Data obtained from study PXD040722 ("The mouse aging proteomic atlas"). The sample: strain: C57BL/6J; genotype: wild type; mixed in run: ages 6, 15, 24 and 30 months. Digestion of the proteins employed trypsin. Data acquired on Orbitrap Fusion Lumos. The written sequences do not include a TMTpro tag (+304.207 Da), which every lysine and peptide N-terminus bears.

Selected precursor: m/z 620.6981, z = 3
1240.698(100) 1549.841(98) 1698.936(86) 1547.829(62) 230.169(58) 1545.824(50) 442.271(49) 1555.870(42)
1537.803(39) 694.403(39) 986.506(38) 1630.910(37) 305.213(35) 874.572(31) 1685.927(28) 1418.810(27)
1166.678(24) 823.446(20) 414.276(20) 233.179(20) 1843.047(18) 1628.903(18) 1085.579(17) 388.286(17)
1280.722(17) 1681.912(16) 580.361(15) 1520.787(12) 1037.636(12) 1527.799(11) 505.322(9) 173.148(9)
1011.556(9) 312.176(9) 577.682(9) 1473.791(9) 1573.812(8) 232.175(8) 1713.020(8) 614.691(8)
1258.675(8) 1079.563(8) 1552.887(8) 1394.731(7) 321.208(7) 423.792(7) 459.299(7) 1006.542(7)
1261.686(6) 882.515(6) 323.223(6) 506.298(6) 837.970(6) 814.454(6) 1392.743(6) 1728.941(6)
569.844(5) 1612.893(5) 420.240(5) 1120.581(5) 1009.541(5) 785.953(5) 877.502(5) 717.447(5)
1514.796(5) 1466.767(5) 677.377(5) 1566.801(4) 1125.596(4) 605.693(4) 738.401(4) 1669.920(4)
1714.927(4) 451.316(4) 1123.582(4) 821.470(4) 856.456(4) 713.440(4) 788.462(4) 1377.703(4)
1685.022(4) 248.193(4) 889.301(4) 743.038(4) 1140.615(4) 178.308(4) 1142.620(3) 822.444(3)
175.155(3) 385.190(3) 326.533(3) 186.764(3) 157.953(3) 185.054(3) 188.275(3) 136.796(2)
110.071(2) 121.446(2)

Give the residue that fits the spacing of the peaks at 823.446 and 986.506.
The peaks are 163.060 apart, matching tyrosine (Y) with residue mass 163.063.

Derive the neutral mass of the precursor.
Subtract 1.00728 from the m/z and multiply the result by 3: 1859.072 Da.

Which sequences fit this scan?
HKYENKE, very strong, 99%

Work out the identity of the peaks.
m/z 110.071: immonium H
m/z 305.213: intact tag
m/z 414.276: a1
m/z 442.271: b1
m/z 580.361: y2
m/z 614.691: parent-H2O^3+
m/z 677.377: y3-NH3
m/z 694.403: y3
m/z 823.446: y4
m/z 874.572: b2
m/z 986.506: y5
m/z 1037.636: b3
m/z 1166.678: b4
m/z 1280.722: b5
m/z 1418.810: y6
m/z 1685.022: a6
m/z 1713.020: b6

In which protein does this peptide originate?
Cytochrome b-c1 complex subunit 9 (Uqcr10, Q8R1I1), residues 58 to 64.

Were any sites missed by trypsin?
After K2 and K6; 2 in total.

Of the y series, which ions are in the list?
y2, y3, y4, y5 and y6.

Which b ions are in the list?
b1, b2, b3, b4, b5 and b6.